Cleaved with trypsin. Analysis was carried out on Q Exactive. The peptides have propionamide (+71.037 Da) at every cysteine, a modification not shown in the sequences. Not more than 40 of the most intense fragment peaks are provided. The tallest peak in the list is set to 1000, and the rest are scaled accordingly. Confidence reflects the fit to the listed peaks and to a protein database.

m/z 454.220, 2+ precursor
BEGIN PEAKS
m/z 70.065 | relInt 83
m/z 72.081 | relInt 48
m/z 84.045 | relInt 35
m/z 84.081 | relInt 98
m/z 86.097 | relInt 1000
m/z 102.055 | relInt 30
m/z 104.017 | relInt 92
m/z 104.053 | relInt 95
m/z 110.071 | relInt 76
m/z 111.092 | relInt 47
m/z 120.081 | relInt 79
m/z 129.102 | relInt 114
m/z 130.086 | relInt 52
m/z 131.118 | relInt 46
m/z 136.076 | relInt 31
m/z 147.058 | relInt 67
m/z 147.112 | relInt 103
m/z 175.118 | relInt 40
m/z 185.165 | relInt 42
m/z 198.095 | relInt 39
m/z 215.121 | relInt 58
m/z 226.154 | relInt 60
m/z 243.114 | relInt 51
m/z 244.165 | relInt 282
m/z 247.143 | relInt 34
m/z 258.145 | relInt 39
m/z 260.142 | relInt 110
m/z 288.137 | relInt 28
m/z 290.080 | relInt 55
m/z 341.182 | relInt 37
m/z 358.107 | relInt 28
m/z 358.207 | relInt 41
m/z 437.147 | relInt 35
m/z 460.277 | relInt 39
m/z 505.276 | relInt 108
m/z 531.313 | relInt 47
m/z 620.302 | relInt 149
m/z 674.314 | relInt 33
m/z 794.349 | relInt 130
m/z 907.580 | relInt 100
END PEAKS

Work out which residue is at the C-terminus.
Lysine, i.e. K.

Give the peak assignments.
y1 +K = 147.112 | y2 +P = 244.165 | y3 +N = 358.207 | y4 +F = 505.276 | y5 +D = 620.302 | y6 +C = 794.349 | b2 +LC = 288.137 | y1-H2O = 129.102 | y1-NH3 = 130.086 | y2-H2O = 226.154 | y3-NH3 = 341.182 | a2 = 260.142 | CD internal = 290.080 | CDF internal = 437.147 | imm. P = 70.065 | imm. K-NH3 = 84.081 | imm. L/I = 86.097 | imm. F = 120.081

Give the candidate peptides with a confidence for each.
LCDFNPK, 0.99

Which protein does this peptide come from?
Clathrin light chain A (CLTA, P09496), residues 217 to 223; it is shared, with other genes numbering 1.